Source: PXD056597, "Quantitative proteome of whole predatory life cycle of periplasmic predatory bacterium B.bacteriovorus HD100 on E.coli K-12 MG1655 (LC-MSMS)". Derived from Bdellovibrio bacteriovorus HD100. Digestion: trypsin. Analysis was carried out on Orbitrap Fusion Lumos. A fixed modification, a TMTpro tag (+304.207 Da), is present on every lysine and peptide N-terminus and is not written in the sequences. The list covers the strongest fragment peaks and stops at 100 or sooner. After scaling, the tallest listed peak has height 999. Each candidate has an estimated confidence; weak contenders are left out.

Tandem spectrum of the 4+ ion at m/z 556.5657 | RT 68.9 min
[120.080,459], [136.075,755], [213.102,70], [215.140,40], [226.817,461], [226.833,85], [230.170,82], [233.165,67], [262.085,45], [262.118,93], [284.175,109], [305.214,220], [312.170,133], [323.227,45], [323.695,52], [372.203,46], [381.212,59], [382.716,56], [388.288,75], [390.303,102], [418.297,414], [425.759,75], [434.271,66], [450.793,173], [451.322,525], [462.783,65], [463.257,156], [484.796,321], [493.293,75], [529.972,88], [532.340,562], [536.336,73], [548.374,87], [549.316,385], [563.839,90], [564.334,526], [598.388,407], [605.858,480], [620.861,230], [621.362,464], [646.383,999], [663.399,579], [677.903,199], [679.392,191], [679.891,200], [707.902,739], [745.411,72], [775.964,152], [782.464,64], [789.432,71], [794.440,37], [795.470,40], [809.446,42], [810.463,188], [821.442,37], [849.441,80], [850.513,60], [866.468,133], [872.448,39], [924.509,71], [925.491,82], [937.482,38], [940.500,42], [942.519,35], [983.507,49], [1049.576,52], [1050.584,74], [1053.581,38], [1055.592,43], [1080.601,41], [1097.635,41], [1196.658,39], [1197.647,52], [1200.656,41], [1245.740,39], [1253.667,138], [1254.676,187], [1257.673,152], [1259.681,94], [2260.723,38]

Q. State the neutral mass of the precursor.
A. 2222.234 Da, where the mass equals 4 times (m/z − 1.00728).

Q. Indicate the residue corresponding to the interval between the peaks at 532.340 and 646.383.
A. gap=114.043; residue=asparagine (N); residue mass=114.043

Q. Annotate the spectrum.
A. immonium F = 120.080; immonium Y = 136.075; cleaved tag = 305.214; a1 = 390.303; b1 = 418.297; y4-NH3^2 = 425.759; y4^2 = 434.271; y1 = 451.322; y5^2 = 484.796; b2 = 532.340; y6^2 = 549.316; y7^2 = 605.858; b3 = 646.383; y8^2 = 679.392; y8^2 isotope = 679.891; y9^2 = 707.902; y10^2 = 789.432; b4 = 809.446; b5-NH3 = 849.441; y4-NH3 = 850.513; b5 = 866.468; y6-NH3 = 1080.601

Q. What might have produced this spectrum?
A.
#1 INNYGFIETPYRK 99%

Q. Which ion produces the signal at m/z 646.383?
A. m/z 646.383 is identified as b3, representing the first 3 residues (INN), charge 1+.

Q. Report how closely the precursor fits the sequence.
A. Against the calculated m/z of 556.5659, the error is -0.4 ppm.

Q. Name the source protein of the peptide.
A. DNA-directed RNA polymerase subunit beta (rpoB, Q6MJ09), residues 604 to 616.